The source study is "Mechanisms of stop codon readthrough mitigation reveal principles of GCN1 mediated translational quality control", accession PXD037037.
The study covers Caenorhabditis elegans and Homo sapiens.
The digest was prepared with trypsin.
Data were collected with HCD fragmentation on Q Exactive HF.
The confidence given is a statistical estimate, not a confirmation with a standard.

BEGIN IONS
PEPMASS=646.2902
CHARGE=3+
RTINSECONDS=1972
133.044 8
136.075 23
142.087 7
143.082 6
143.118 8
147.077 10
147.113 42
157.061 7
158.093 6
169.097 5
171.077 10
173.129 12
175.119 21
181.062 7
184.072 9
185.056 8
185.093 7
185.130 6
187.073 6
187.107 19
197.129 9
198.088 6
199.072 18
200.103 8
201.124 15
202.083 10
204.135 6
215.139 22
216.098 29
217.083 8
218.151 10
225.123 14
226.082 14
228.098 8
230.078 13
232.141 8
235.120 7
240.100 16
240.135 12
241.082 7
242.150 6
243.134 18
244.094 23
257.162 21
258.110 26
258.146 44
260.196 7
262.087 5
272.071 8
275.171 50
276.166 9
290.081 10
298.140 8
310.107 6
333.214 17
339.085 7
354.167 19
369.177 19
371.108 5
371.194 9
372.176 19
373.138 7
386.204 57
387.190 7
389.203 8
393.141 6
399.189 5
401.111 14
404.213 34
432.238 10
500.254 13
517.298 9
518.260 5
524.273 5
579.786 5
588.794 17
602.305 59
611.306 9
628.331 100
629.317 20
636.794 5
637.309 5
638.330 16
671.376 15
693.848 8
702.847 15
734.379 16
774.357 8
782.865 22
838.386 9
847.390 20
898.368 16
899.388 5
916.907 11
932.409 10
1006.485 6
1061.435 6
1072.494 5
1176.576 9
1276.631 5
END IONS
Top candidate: NEEC[+57.0215]EVENDRISEK[+58.0055]K, 70%
Observed mass: 1935.849 Da
Assigned peaks: 147.113 -> y1, 333.214 -> y2, 524.273 -> y8²⁺, 1176.576 -> y9, 588.794 -> y9²⁺, 638.330 -> y10²⁺, 702.847 -> y11²⁺, 782.865 -> y12²⁺, 847.390 -> y13²⁺, 244.094 -> b2, 373.138 -> b3, 579.786 -> y9-H2O²⁺, 629.317 -> y10-H2O²⁺, 693.848 -> y11-H2O²⁺, 774.357 -> y12-NH3²⁺, 838.386 -> y13-H2O²⁺, 226.082 -> b2-H2O, 216.098 -> a2, 133.044 -> C(cam) immonium